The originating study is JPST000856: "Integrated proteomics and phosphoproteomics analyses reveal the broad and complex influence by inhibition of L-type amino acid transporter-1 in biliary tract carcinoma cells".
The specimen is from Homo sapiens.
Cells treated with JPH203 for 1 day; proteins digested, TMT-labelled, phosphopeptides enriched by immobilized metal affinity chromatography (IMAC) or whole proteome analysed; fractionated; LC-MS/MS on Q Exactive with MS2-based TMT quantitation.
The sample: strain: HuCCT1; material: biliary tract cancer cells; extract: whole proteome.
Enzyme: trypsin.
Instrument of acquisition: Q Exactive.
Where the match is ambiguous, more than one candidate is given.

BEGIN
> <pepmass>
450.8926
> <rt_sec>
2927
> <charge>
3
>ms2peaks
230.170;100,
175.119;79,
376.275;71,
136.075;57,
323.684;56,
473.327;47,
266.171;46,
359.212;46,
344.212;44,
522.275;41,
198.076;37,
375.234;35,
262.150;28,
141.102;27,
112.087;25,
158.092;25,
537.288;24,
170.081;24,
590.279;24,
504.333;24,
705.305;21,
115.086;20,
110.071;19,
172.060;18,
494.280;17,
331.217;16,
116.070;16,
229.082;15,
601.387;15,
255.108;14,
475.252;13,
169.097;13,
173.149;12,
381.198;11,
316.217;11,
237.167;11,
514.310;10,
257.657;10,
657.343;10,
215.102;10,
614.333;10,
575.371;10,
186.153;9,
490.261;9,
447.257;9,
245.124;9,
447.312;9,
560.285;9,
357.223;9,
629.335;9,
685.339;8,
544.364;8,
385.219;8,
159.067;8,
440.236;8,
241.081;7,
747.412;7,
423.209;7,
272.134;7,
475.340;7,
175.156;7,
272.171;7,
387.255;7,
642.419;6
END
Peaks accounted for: Imm-R-NH3 at 112.087 | y(1)-NH3+ at 158.092 | y(1)+ at 175.119 | tag ion at 230.170 | y(2)-NH3+ at 245.124 | y(4)-NH3++ at 257.657 | y(2)+ at 262.150 | y(4)++ at 266.171 | a(1)+ at 316.217 | y(5)++ at 323.684 | b(1)+ at 344.212 | y(3)-H2O+ at 357.223 | y(3)+ at 375.234 | y(6)++ at 381.198 | int DRL at 385.219 | a(2)+ at 447.257 | b(2)+ at 475.252 | y(4)-NH3+ at 514.310 | b(3)+ at 590.279 | y(5)-NH3+ at 629.335 | b(4)+ at 705.305
Match: (+229.16)-NMDDDRLSR - near certain
Elemental formula: C50[13C]4H92N17[15N]O20S | Precursor error: -0.1 ppm | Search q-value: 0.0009 | Protein match: Eukaryotic translation initiation factor 3 subunit A (EIF3A, Q14152) | Taxon: Homo sapiens